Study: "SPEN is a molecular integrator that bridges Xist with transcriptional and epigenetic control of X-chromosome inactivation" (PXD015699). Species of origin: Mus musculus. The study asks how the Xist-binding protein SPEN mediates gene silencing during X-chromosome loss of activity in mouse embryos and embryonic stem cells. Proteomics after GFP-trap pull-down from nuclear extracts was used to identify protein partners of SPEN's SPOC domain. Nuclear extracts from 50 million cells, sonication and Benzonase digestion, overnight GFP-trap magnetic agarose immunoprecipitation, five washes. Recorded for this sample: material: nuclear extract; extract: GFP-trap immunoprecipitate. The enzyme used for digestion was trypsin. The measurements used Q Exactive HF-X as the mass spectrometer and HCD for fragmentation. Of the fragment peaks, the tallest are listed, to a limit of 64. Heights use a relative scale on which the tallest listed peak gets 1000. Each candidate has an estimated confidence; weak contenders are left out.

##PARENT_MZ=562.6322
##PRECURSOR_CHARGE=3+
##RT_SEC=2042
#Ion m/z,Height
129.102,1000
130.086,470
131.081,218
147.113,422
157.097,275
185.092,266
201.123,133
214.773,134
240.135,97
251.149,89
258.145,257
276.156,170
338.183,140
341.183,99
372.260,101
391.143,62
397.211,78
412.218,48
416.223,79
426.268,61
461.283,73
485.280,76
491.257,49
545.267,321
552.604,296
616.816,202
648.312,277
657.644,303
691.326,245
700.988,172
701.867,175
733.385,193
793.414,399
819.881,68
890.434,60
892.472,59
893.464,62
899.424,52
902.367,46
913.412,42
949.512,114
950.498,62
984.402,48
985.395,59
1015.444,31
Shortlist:
1. SPVGLGPEGVSSASSARK - secure
Theoretical neutral mass: 1684.8744 Da; Intensity explained: 48%; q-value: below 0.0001; Protein: Cyclin-T2 (Ccnt2, Q7TQK0); Protein's organism: Mus musculus; Observed mass: 1684.875 Da; Order not fixed by the main ion series: S1-P2, G6-E8, S11-S14, S15-R17
Ions assigned: 129.102: y1-H2O, 130.086: y1-NH3, 147.113: y1, 157.097: a2, 185.092: b2, 341.183: b4, 397.211: y8^2, 461.283: y4, 616.816: y13^2, 701.867: y15^2, 793.414: y8, 892.472: y9, 893.464: b10, 949.512: y10